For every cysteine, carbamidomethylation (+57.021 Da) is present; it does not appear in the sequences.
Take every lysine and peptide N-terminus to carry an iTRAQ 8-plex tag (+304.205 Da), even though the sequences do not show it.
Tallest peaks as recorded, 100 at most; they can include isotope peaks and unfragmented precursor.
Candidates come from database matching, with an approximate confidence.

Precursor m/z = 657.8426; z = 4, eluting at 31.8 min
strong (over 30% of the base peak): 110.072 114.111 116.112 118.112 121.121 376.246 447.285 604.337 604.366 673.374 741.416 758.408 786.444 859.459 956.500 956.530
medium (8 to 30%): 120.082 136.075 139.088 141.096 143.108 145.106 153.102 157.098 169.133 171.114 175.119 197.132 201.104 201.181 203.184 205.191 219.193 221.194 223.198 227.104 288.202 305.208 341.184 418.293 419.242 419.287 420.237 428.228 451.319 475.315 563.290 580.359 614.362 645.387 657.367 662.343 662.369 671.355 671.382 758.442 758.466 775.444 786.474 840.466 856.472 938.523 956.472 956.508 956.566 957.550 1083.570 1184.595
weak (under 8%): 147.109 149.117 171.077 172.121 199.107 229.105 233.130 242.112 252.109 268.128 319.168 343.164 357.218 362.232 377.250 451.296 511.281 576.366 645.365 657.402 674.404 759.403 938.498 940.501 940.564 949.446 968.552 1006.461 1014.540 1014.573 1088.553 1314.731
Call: NETGGGEGVEVLVNEPYEK
Match probability: 90%
PTMs: only the fixed ones; Explained intensity: 16%; Organism: Felis catus; Neutral mass: 2627.341 Da; Order not fixed by the main ion series: N1-E7, V9-V13, N14-E15, P16-Y17
Fragment assignments: 451.319: y1, 580.359: y2, 840.466: y4, 1083.570: y6, 949.446: b7, 1006.461: b8, 136.075: immonium Y, 114.111: reporter ion, 116.112: reporter ion, 118.112: reporter ion, 121.121: reporter ion

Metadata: The sample comes from Felis catus. Conditions of this sample: time: 7 days post-infection. Digestion: trypsin. Acquired on TripleTOF 5600.